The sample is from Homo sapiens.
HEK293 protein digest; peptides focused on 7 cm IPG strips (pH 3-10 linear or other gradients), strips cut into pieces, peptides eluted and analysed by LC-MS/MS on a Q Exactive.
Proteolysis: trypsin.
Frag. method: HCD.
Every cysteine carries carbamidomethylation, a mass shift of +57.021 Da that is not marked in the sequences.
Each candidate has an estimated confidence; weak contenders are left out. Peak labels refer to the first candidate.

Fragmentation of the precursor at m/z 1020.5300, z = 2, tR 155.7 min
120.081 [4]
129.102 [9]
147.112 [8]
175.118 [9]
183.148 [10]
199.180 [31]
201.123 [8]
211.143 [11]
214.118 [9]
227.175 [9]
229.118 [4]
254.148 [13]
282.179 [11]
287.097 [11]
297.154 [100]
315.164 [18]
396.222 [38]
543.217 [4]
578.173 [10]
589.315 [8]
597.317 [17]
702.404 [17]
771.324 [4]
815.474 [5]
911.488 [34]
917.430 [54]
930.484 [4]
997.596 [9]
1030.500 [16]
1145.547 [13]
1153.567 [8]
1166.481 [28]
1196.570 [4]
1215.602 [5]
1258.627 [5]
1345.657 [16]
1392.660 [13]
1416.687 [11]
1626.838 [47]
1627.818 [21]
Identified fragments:
147.112: y1
917.430: y8
1030.500: y9
1145.547: y10
1258.627: y11
1345.657: y12
1416.687: y13
1626.838: y15
214.118: b2
315.164: b3
129.102: y1-H2O
297.154: b3-H2O
396.222: b4-H2O
183.148: internal PI-CO
201.123: internal TV
211.143: internal PI
229.118: internal ID
282.179: internal PIA
543.217: internal PSGWD
Peptide matches:
- [Carbamyl]-GLTVPIASIDIPSGWDVEK (confident, 99%)
Modifications: carbamylation on the N-terminus | Calculated mass: 2039.0575 Da | Error: -5.9 ppm | Explained intensity: 60% | Protein: NAD(P)H-hydrate epimerase (NAXE, Q8NCW5) | Taxon: Homo sapiens | Observed mass: 2039.045 Da